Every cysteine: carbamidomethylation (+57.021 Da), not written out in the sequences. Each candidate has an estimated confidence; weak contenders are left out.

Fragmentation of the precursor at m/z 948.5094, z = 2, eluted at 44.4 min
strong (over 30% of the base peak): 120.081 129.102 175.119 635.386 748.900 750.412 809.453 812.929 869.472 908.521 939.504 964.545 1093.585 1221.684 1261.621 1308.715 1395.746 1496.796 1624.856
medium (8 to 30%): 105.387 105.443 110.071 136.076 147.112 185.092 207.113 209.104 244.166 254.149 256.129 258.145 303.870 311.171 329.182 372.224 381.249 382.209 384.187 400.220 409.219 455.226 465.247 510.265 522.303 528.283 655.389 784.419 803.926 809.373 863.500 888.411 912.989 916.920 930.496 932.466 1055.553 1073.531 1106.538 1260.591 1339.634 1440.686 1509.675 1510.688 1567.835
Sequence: ASIGATSSKETLDILYAR
Estimated confidence: 99%
Not ruled out: none
Calculated mass: 1895.0000 Da
Cleavages seen: 16 of 17
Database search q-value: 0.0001
Source protein: Citramalyl-CoA lyase, mitochondrial (CLYBL, Q8N0X4)
Protein positions: 209-226
Protein's organism: Homo sapiens
Observed mass: 1895.004 Da
Assignments: y1+ = 175.119; y3+ = 409.219; y4+ = 522.303; y5+ = 635.386; y6+ = 750.412; y7+ = 863.500; y8+ = 964.545; y9+ = 1093.585; y10+ = 1221.684; y11+ = 1308.715; y12+ = 1395.746; y13+ = 1496.796; y13++ = 748.900; y14+ = 1567.835; y14++ = 784.419; y15+ = 1624.856; y15++ = 812.929; y16++ = 869.472; y17++ = 912.989; b4+ = 329.182; b5+ = 400.220; b10+ = 932.466; b13+ = 1261.621; y15-H2O++ = 803.926; b3-H2O+ = 254.149; b4-H2O+ = 311.171; b5-H2O+ = 382.209; a3+ = 244.166; a5+ = 372.224; precursor-H2O++ = 939.504; int(KE) = 258.145; Y immonium = 136.076

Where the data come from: Sampled organism(s): Homo sapiens. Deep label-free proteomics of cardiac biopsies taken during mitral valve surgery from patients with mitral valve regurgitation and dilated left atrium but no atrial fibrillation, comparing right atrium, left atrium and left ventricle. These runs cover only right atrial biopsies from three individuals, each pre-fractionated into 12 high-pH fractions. Sample conditions: material: right atrium biopsy; clinical group: mitral valve regurgitation; fraction: 9. Proteins were cut into peptides with trypsin. For these measurements the instrument was Q Exactive and fragmentation was done by HCD.